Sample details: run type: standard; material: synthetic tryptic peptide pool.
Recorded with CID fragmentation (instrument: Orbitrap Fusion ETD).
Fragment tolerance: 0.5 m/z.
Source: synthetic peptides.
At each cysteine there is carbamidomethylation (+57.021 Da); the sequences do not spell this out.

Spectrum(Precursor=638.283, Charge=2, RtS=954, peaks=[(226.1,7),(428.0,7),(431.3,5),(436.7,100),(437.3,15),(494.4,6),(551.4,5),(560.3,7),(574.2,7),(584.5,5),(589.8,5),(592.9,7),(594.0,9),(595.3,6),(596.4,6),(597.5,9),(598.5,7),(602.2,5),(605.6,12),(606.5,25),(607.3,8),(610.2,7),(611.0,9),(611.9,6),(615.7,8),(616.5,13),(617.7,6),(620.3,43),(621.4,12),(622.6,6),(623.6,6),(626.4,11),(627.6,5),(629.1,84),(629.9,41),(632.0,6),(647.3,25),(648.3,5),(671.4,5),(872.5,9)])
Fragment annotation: 431.3 -> y3 +QQR | 560.3 -> y4 +E | 647.3 -> y5 +S | 872.5 -> y7 +PK | 436.7 -> y7++ | 494.4 -> y8++ +D | 648.3 -> y5 iso1
Matches: {"[Acetyl]-MDDPKSEQQR": 0.90}
PTMs: acetylation on the N-terminus
Molecular formula: C50H82N16O21S
Theoretical neutral mass: 1274.5561 Da
Cleavages seen: 5 of 9
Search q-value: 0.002
Precursor neutral mass: 1274.551 Da
Order taken from the database: M1-D2, P4-K5, Q8-R10